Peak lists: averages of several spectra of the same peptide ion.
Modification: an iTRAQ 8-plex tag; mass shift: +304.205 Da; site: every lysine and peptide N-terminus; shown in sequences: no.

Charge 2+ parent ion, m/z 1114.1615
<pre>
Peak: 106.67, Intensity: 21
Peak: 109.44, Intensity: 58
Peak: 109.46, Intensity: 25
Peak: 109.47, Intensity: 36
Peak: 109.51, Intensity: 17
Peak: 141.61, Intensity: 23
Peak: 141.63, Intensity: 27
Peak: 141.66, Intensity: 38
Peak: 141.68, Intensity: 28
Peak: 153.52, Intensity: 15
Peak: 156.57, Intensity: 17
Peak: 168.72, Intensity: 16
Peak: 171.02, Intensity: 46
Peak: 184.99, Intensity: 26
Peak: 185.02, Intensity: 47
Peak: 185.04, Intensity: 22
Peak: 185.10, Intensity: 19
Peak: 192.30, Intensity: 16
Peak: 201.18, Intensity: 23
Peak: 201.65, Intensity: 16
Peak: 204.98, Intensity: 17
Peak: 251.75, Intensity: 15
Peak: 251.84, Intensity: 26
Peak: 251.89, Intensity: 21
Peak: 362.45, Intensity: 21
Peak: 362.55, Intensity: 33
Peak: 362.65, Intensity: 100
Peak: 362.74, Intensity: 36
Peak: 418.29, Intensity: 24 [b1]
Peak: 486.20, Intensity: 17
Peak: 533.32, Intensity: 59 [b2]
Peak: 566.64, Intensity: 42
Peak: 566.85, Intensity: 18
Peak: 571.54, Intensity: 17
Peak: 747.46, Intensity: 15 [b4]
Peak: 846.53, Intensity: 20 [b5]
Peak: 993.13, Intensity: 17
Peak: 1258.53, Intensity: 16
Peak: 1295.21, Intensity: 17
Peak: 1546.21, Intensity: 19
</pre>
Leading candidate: IDITVPTGAQIIYSK
Match confidence: 0.90
Mods: only the fixed ones | Chemical formula: C88[13C]14H171N23[15N]2O29 | Intensity explained: 11% | From protein: 20 kDa chaperonin, chloroplastic (CPN20, O65282) | Residues the ladder does not order: I3-T4, P6-K15

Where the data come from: Sample: Arabidopsis thaliana. Precursor fragmentation: HCD.